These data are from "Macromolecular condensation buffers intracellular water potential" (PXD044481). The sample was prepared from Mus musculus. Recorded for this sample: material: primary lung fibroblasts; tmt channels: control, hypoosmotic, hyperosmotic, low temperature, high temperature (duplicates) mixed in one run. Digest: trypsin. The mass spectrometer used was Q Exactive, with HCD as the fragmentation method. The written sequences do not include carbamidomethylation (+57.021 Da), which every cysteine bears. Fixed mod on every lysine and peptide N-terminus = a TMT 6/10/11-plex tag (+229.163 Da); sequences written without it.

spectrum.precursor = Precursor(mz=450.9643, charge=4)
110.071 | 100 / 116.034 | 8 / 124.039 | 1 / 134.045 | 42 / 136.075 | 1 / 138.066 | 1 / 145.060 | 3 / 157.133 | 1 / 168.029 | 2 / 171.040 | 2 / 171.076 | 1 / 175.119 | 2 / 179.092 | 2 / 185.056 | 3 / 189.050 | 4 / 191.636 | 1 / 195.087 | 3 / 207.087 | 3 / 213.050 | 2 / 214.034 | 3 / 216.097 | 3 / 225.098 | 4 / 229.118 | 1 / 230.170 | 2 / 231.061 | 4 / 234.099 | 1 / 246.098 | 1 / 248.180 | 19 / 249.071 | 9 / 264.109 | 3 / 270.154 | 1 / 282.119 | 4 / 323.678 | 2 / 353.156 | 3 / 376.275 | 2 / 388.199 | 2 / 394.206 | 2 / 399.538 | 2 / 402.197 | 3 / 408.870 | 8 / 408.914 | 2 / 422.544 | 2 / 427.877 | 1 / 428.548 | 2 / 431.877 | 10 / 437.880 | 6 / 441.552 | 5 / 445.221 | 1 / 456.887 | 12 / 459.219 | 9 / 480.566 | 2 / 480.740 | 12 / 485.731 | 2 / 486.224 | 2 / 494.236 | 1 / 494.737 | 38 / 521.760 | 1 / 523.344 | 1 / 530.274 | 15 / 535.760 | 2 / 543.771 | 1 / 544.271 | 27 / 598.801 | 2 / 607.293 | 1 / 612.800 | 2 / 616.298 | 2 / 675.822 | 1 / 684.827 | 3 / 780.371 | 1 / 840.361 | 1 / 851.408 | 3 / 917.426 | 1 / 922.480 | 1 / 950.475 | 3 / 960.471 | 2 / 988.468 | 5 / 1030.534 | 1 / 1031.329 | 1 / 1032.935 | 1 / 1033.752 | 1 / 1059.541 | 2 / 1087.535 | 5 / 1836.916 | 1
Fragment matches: 110.071 [imm(H)]; 116.034 [y(1)-H2O+]; 134.045 [y(1)+]; 136.075 [imm(Y)]; 145.060 [GS internal]; 207.087 [HS-H2O internal]; 216.097 [SGA internal]; 225.098 [HS internal]; 229.118 [LD internal]; 230.170 [cleaved tag]; 231.061 [y(2)-H2O+]; 249.071 [y(2)+]; 264.109 [HSG-H2O internal]; 282.119 [HSG internal]; 353.156 [HSGA internal]; 402.197 [b(5)++]; 408.870 [b(9)+++]; 437.880 [b(10)+++]; 456.887 [b(11)+++]; 459.219 [b(6)++]; 480.566 [b(12)+++]; 485.731 [b(7)-H2O++]; 486.224 [b(7)-NH3++]; 494.737 [b(7)++]; 535.760 [b(8)-NH3++]; 544.271 [b(8)++]; 612.800 [b(9)++]; 675.822 [b(11)-H2O++]; 684.827 [b(11)++]; 917.426 [b(6)+]; 960.471 [a(7)+]; 988.468 [b(7)+]; 1059.541 [a(8)+]; 1087.535 [b(8)+]
Proposed peptide: HGSYENAVHSGALDD
ID confidence: 99%
Modifications: only the fixed ones
Calculated monoisotopic mass: 1799.8277 Da
Precursor mass error: +0.2 ppm
Intensity explained: 70%
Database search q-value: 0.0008
Protein: T-complex protein 1 subunit alpha (Tcp1, P11983)
Position in protein: 542-556
Stretches of unproven order: H1-E5